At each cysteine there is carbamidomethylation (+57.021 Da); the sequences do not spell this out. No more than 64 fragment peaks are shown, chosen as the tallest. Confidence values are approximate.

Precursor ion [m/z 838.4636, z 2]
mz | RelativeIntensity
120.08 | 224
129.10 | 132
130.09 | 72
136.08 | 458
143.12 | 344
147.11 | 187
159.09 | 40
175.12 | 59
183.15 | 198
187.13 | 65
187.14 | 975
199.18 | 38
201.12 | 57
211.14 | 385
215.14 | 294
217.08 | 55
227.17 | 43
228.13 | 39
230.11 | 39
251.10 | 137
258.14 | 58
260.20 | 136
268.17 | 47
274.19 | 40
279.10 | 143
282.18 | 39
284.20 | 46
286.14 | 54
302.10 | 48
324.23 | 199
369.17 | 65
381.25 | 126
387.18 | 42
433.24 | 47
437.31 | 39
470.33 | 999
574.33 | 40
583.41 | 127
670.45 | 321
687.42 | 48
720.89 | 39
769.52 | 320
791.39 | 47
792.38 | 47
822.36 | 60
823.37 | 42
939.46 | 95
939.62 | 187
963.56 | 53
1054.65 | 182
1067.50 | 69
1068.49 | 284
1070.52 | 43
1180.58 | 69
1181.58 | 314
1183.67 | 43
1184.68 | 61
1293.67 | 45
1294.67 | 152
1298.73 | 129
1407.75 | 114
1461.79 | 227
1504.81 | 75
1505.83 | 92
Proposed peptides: {"TIYDEDGLVSLPLIK": 0.99}
Modifications: none
Formula: C77H126N16O25
Calculated monoisotopic mass: 1674.9080 Da
Bonds covered: 10 of 14
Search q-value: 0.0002
Ion assignments: {"y1-H2O": 129.10, "y1-NH3": 130.09, "Y immonium": 136.08, "y1": 147.11, "int. LP-CO": 183.15, "a2": 187.14, "int. LI-CO": 199.18, "int. SL": 201.12, "int. LP": 211.14, "b2": 215.14, "int. LI": 227.17, "int. YD-CO": 251.10, "y2": 260.20, "int. YD": 279.10, "int. DGL": 286.14, "int. EDG": 302.10, "int. LPL": 324.23, "int. LPLI": 437.31, "y4": 470.33, "y5": 583.41, "y6": 670.45, "y7": 769.52, "y9": 939.62, "y10": 1054.65, "y12": 1298.73, "y13": 1461.79}

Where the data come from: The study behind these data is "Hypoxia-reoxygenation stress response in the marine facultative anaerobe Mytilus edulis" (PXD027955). organism=Mytilus edulis. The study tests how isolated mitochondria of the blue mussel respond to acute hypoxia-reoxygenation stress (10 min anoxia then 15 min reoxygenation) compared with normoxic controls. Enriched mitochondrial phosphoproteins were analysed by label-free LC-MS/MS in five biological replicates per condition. Experimental condition: material: digestive gland mitochondria; extract: phosphoprotein enrichment; treatment: hypoxia-reoxygenation (10 min anoxia, 15 min reoxygenation). The digest was prepared with trypsin. These spectra were measured on Q Exactive.